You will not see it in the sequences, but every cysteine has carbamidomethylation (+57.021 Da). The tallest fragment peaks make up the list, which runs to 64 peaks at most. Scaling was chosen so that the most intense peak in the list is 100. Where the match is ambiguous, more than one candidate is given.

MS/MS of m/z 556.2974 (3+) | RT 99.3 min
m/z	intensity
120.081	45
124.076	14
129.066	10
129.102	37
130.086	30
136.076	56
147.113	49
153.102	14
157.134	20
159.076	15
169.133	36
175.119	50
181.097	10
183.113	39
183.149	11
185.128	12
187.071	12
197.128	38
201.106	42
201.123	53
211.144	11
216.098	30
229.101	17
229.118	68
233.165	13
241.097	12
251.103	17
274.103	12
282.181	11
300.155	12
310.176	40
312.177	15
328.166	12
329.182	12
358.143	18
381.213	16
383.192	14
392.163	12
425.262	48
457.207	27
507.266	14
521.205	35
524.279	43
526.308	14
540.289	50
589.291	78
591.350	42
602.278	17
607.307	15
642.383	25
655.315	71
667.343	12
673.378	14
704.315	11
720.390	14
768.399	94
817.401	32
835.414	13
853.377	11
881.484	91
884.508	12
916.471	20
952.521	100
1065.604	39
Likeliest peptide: LDASSQLALIDDLHR
Conf.: 0.99
Next best: none in contention
Explained intensity: 39%
Measured neutral mass: 1665.870 Da
Peak identities: 952.521 (y8), 768.399 (y6), 881.484 (y7), 655.315 (y5), 229.118 (b2), 201.123 (a2), 175.119 (y1), 540.289 (y4), 425.262 (y3), 1065.604 (y9), 602.278 (b6), 312.177 (y2), 274.103 (internal-DAS), 329.182 (internal-SQL), 300.155 (b3)

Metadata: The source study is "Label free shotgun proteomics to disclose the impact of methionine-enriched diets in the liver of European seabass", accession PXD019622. The specimen is from Dicentrarchus labrax. European seabass juveniles were fed plant-based diets with four dietary methionine levels (0.77%, 1%, 1.36% and 1.66% w/w; 1% is the reference diet) for 85 days in triplicate tanks. Liver proteomes of three fish per tank (nine per diet) were compared by label-free shotgun proteomics to assess the hepatic response to methionine supplementation. Conditions of this sample: material: liver; time: 85 days of feeding. The digest was prepared with trypsin. Tandem mass spectra were obtained on Q Exactive.